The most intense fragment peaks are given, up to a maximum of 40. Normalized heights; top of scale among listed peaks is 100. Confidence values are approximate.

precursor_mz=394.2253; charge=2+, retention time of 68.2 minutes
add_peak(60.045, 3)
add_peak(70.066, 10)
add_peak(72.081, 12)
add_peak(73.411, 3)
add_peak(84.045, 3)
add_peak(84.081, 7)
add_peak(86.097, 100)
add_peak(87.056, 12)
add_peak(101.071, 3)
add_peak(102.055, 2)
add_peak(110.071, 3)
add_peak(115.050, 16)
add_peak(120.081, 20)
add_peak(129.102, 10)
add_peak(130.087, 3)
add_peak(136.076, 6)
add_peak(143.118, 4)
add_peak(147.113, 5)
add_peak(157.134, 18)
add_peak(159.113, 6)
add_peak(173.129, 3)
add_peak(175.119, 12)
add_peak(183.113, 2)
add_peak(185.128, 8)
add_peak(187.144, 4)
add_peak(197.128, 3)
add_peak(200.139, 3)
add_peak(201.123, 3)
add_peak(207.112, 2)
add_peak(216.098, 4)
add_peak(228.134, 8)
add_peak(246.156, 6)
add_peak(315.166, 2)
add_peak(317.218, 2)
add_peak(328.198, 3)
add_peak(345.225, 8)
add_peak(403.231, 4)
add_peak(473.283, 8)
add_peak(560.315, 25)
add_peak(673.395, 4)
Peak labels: 175.12 y1 +R | 246.16 y2 +A | 345.23 y3 +V | 473.28 y4 +Q | 560.32 y5 +S | 228.13 b2 +LN | 315.17 b3 +S | 328.20 y3-NH3 | 200.14 a2 | 216.10 internal-SQ | 60.05 imm. S | 72.08 imm. V | 84.05 imm. Q-NH3 | 86.10 imm. L/I | 87.06 imm. N | 101.07 imm. Q
Likeliest peptide: LNSQVAR [fairly high]
Mods: none
Chemical formula: C32H58N12O11
Calculated mass: 786.4348 Da
Bonds covered: 5 of 6
Protein: Folate receptor-like domain-containing protein (NEMVEDRAFT_v1g236292, A7RFR7)
Residues: 222-228
Taxon: Nematostella vectensis
Precursor neutral mass: 786.436 Da

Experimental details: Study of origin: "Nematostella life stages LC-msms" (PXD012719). The biological material was derived from Nematostella vectensis. Cleaved with trypsin. Data were collected with HCD fragmentation on Q Exactive.